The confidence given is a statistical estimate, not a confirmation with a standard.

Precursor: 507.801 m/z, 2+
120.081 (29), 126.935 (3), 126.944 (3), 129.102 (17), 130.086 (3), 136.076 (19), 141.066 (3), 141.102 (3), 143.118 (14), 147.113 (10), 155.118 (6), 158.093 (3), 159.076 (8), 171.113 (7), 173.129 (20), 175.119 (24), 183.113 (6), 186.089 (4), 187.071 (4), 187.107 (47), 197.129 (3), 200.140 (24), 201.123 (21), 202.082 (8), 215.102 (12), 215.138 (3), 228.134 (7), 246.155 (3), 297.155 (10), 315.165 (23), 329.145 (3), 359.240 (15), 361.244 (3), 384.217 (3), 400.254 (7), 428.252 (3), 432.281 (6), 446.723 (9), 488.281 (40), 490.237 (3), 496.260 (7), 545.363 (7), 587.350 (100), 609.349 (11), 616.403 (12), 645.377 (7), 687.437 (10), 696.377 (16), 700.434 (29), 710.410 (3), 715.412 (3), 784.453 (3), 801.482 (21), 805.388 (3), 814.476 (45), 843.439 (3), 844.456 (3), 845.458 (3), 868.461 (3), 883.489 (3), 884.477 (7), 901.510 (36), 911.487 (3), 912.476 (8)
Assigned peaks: 158.093 -> y1-17; 173.129 -> a2; 175.119 -> y1; 183.113 -> b2-18; 200.140 -> internal-NI-28; 201.123 -> b2; 202.082 -> internal-SN; 228.134 -> internal-NI; 246.155 -> y2; 297.155 -> b3-18; 315.165 -> b3; 359.240 -> y3; 400.254 -> a4; 428.252 -> b4; 488.281 -> y4; 587.350 -> y5; 700.434 -> y6; 814.476 -> y7; 884.477 -> y8-17; 901.510 -> y8
Putative peptide: LSNIVELAR - 99%
Modified residues: none
Molecular formula: C44H79N13O14
Theoretical neutral mass: 1013.5869 Da
Matched intensity: 55%
Bonds covered: 8 of 8
From protein: Succinate--CoA ligase [ADP-forming] subunit beta, mitochondrial (SUCLA2, A0A2B4SKD1)
Residues: 433-441
Measured neutral mass: 1013.587 Da
Residues whose order the peaks leave open: none

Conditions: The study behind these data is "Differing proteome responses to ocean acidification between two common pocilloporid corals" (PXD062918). Sample organism: Stylophora pistillata. Experimental condition: material: whole body tissue; treatment: seawater pCO2 ~940 ppm; time: 62 days; medium: seawater at 28 C; method: Q Exactive HF, label-free. Proteolysis: trypsin. The technique used to fragment the peptides was HCD.